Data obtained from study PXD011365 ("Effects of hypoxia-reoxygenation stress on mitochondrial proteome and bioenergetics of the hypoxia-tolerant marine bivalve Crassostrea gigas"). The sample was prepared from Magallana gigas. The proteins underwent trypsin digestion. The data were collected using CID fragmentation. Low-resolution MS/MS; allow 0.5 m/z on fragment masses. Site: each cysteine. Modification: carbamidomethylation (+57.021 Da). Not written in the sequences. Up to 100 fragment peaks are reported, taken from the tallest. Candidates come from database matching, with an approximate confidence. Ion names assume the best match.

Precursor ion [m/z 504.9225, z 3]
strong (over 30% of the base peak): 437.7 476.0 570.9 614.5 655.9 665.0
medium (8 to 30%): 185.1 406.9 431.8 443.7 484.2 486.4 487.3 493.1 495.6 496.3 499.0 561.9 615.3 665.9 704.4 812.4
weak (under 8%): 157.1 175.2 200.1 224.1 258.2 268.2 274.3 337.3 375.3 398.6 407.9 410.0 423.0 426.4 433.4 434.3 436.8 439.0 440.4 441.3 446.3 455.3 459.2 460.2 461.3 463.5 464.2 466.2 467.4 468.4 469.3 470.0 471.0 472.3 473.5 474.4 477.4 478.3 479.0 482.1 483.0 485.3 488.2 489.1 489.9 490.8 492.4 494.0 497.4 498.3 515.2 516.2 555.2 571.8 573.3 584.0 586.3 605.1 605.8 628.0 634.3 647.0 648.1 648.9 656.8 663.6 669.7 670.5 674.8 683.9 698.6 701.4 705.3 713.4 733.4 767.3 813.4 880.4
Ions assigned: 515.2 (y5), 586.3 (y6 +A), 812.4 (y8 +PE), 406.9 (y8++), 570.9 (y11++ +EAK), 614.5 (y12++ +S), 665.0 (y13++ +T), 443.7 (y13+++), 476.0 (y14+++ +P), 185.1 (b2 +SP), 573.3 (b6), 701.4 (b7 +K), 561.9 (y11-H2O++), 655.9 (y13-H2O++), 704.4 (y14-H2O++), 484.2 (b5-H2O), 499.0 (precursor-H2O+++), 485.3 (b5-H2O isotope), 516.2 (y5 isotope), 813.4 (y8 isotope)
Best hit: SPTSEAKPEAPAAEK [almost certain]
Mods: none; Monoisotopic mass: 1511.7468 Da; Share of listed intensity explained: 50%; Bond coverage: 8 of 14; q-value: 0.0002; Observed mass: 1511.746 Da; Order not fixed by the main ion series: E5-A6, P8-E9, P11-K15